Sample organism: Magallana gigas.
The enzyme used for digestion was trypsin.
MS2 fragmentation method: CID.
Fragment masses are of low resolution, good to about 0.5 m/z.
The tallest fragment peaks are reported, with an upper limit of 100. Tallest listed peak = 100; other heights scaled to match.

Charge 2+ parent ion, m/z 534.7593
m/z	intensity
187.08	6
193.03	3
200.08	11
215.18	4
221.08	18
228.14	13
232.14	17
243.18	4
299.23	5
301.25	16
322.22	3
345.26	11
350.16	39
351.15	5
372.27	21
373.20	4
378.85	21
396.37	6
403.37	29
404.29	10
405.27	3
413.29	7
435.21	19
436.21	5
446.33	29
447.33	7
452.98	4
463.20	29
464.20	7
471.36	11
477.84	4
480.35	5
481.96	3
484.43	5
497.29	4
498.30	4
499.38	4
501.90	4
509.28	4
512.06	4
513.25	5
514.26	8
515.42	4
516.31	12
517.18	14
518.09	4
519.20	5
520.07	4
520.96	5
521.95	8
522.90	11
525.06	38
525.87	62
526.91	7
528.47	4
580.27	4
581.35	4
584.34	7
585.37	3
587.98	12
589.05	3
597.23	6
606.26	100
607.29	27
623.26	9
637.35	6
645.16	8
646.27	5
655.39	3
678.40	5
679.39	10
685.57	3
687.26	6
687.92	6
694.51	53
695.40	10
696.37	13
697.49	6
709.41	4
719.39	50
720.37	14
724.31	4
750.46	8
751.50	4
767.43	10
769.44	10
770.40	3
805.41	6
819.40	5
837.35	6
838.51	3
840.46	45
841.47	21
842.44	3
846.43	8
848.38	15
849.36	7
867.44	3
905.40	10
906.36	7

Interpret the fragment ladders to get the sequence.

The neutral mass of the precursor (m/z 534.7593, 2+) is 1067.504 Da.

For the y series, read from the C-terminus and start from water plus a proton (19.018):
y2 232.14: +213.12 = perhaps G + R, or N + V (order unknown)
y3 345.26: +113.12 = L/I
y4 446.33: +101.07 = T
y5 606.26: +159.93 = C(+57.02)
y6 719.39: +113.13 = L/I
y7 848.38: +128.99 = E
y8 905.40: +57.02 = G
From the final y ion to the whole peptide (MH+): 163.11 = Y

b series read N-terminus first; origin at a proton (1.007):
b2 221.08: +220.07 = perhaps G + Y (order unknown)
b3 350.16: +129.08 = E
b4 463.20: +113.04 = L/I
b5 623.26: +160.06 = C(+57.02)
b6 724.31: +101.05 = T
b7 837.35: +113.04 = L/I
Beyond the last b ion, up to the whole peptide (MH+, less water): 213.15 = perhaps G + R, or N + V (order unknown)

Result: YGELC[Carbamidomethyl]TL[gap 213.12], incomplete where a mass is shown. L = Leu or Ile.

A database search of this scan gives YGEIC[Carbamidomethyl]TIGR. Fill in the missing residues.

- GR: calculated 213.123, observed 213.12
The whole peptide comes to 1067.507 Da, against 1067.504 measured.

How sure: 99%
Fragment matches:
y5	606.26
precursor-H2O(2+)	525.87
y6	719.39
b3	350.16
y4	446.33
b4	463.20
y5 isotope	607.29
a4	435.21
b2	221.08
y2	232.14
y7	848.38
y6 isotope	720.37
y3	345.26
y8	905.40
b5	623.26
y8 isotope	906.36
y4 isotope	447.33
y7 isotope	849.36
b4 isotope	464.20
b7	837.35
b3 isotope	351.15
b7-H2O	819.40
b6	724.31
b7 isotope	838.51
a2	193.03
a3	322.22